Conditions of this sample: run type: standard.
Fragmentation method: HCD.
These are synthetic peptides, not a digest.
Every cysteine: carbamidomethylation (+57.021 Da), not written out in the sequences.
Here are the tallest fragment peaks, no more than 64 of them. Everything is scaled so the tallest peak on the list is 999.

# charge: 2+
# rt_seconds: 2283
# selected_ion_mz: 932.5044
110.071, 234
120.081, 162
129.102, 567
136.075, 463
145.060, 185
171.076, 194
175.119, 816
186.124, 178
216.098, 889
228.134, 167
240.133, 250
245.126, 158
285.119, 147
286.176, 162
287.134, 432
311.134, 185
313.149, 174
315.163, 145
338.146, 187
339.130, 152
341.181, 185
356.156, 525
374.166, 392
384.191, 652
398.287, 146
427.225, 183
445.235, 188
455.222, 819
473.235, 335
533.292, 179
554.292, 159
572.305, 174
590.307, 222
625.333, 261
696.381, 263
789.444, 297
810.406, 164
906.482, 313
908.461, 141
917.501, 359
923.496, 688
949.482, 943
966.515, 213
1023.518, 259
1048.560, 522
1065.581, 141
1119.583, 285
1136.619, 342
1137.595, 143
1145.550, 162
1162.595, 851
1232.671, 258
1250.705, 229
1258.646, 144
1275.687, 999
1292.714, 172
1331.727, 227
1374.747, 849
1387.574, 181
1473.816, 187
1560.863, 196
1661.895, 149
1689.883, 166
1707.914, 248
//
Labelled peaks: 1275.687 = y12-17 | 949.482 = y9-17 | 216.098 = b3 | 1162.595 = y11-17 | 1374.747 = y13-17 | 455.222 = b6-18 | 175.119 = y1 | 923.496 = precursor-18^2+ | 356.156 = b5-18 | 1048.560 = y10-17 | 136.075 = immonium Y | 287.134 = b4 | 374.166 = b5 | 473.235 = b6 | 789.444 = y15^2+ | 696.381 = y13^2+ | 625.333 = y5 | 590.307 = y11^2+ | 966.515 = y9 | 1560.863 = y15-17 | 445.235 = y4-17 | 1473.816 = y14-17 | 145.060 = b2 | 533.292 = y10^2+ | 572.305 = b7 | 1292.714 = y12 | 228.134 = internal LN | 1689.883 = b18 | 286.176 = internal SVV | 554.292 = b7-18 | 245.126 = y2-17 | 1661.895 = a18 | 1065.581 = y10
Peptide call: SGAASVVLNVGGARYSLSR (99%)
Precursor error: -1.1 ppm; Cleavages seen: 11 of 18; Observed mass: 1862.994 Da; Order not shown by the fragments: S1-G2, G11-R14, Y15-S18